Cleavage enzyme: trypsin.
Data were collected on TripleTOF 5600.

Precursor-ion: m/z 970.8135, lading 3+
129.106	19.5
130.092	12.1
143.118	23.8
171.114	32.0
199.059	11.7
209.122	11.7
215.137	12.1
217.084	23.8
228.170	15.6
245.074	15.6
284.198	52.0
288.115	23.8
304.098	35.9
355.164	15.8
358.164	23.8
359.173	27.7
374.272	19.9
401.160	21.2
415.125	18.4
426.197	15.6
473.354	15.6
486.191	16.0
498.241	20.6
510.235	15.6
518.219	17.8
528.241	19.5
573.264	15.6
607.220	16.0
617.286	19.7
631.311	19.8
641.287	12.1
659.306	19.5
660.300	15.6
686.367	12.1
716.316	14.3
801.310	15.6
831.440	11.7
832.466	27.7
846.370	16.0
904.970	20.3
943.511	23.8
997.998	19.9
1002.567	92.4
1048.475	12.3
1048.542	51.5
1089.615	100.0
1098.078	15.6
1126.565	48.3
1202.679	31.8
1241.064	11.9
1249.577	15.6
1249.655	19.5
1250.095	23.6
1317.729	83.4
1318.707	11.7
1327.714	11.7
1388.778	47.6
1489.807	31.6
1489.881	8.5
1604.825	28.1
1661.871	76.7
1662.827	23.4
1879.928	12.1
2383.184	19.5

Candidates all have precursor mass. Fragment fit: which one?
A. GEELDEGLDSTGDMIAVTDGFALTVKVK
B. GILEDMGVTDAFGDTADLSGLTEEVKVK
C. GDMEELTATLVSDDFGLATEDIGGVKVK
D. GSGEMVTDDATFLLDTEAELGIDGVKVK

Pick B, GILEDMGVTDAFGDTADLSGLTEEVKVK. b and y ion matches: 2 for A, 24 for B, 3 for C and 2 for D.

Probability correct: 0.99
Peak labels:
143.12	a2
171.11	b2
217.08	int(TD)
228.17	y2-H2O
284.20	b3
304.10	int(DMG)
374.27	y3
473.35	y4
631.31	a6
641.29	b6-H2O
659.31	b6
686.37	y13-NH3^2+
716.32	b7
831.44	y16^2+
832.47	y7
904.97	y17^2+
998.00	y19^2+
1002.57	y9
1048.54	y20^2+
1089.62	y10
1098.08	y21^2+
1126.57	y22^2+
1202.68	y11
1249.58	b12
1317.73	y12
1388.78	y13
1489.81	y14
1604.83	y15
1661.87	y16
1879.93	y18
2383.18	y23